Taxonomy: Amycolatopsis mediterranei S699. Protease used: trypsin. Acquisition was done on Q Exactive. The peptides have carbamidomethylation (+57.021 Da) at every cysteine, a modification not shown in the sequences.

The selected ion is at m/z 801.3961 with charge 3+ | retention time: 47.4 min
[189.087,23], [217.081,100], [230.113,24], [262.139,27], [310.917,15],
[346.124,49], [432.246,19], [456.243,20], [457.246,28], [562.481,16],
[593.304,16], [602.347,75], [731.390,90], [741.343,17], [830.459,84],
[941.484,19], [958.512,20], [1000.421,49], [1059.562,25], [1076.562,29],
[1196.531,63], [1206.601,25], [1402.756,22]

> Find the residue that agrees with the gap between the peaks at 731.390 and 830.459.
The spacing of 99.069 matches valine (V), whose residue mass is 99.068.

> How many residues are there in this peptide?
Length: 22 residues.

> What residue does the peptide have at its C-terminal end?
That is lysine (K).

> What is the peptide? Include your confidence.
TDELDSTHTPVFTQVEGLAVDK - 99%

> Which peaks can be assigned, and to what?
217.081 b2
731.390 y7
830.459 y8
602.347 y6
1196.531 b11
346.124 b3
1000.421 b9
262.139 y2
1059.562 y10
230.113 internal TQ
189.087 a2
1402.756 y13
958.512 y9
432.246 y4
941.484 y9-NH3

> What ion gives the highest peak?
m/z 217.081 is identified as b2, representing the first 2 residues (TD), charge 1+.

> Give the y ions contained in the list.
y2, y4, y6, y7, y8, y9, y10 and y13.

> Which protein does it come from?
Phenylalanine--tRNA ligase alpha subunit (pheS, A0A9R0P1T2), residues 214 to 235.

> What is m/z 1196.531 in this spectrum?
The m/z 1196.531 peak is b11, meaning the first 11 residues (TDELDSTHTPV), charge 1+.